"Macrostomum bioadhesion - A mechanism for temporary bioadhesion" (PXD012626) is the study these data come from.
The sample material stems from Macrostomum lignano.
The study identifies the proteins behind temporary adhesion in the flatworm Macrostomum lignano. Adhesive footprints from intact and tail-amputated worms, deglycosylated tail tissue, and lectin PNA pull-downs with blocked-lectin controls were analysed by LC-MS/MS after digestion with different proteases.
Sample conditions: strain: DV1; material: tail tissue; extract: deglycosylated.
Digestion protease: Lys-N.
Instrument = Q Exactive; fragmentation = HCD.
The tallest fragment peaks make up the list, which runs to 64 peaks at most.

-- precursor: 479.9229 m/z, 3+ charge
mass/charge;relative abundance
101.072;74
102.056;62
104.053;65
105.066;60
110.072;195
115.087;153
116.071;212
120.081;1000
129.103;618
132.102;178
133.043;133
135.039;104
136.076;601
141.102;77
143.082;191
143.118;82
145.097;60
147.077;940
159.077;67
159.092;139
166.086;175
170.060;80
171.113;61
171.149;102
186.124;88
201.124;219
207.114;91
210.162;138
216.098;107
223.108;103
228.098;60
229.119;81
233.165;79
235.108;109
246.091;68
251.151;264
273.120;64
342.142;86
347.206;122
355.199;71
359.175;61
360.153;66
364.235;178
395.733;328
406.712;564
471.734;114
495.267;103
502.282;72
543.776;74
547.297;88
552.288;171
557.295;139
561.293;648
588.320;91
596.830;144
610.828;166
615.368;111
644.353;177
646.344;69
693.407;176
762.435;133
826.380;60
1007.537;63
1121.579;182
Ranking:
#1 KKNMLFSGTNVAAG, almost certain
Mods: none; Molecular formula: C62H104N18O19S; Measured neutral mass: 1436.747 Da; Order taken from the database: S7-T9, A13-G14
Fragment annotation: imm(M) (104.053), imm(F) (120.081), b2++ (129.103), y2 (147.077), b3++ (186.124), internal GTN (273.120), internal NML (359.175), internal SGTN (360.153), b9-H2O++ (495.267), b4 (502.282), b10-H2O++ (552.288), b10++ (561.293), b11++ (610.828), b5 (615.368), b12++ (646.344), b6 (762.435), b9 (1007.537), b10 (1121.579)